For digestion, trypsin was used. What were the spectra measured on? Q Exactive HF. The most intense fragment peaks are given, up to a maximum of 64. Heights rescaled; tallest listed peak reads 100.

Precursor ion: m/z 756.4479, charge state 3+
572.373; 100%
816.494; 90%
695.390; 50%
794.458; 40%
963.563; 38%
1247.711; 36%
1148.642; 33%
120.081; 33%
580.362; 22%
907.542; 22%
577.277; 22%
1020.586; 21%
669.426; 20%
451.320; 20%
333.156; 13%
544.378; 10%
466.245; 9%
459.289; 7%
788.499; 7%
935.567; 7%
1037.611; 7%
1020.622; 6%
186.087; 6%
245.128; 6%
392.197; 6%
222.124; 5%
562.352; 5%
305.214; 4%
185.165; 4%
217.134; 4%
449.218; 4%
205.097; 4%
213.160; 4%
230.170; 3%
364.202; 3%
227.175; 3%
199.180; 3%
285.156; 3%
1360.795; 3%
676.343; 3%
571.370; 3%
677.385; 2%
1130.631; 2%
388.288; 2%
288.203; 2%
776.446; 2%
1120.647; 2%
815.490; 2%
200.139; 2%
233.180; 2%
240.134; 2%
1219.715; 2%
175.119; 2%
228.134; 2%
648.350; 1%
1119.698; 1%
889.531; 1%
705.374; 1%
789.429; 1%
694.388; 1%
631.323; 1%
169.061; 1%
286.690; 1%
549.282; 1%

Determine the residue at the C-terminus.
Lysine, i.e. K.

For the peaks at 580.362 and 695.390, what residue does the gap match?
That is a gap of 115.028, so it matches aspartate (D) (residue mass 115.027).

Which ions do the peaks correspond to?
y1 +K(tmtpro)	451.320
y2 +E	580.362
y3 +D	695.390
y4 +V	794.458
y5 +L	907.542
y6 +L	1020.622
y7 +V	1119.698
b2 +(tmtpro)-PG	459.289
b3 +L	572.373
b4 +P	669.426
b5 +F	816.494
b6 +F	963.563
b7 +G	1020.586
b8 +Q	1148.642
b9 +V	1247.711
b10 +L	1360.795
y2-H2O	562.352
y3-H2O	677.385
y4-H2O	776.446
y5-H2O	889.531
b8-H2O	1130.631
a3	544.378
a5	788.499
a6	935.567
a8	1120.647
a9	1219.715
int VL-CO	185.165
int GQ	186.087
int LL-CO	199.180
int QV-CO	200.139
int FG	205.097
int VL	213.160
int PF-CO	217.134
int LL	227.175
int QV	228.134
int PF	245.128
int GQV	285.156
int FGQ	333.156
int PFF	392.197
int PFFG	449.218
int PFFGQ	577.277
int PFFGQV	676.343
imm F	120.081
tag ion	305.214

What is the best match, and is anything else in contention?
(tmtpro)-PGLPFFGQVLLVDEK(tmtpro)
Confidence in the match: 99%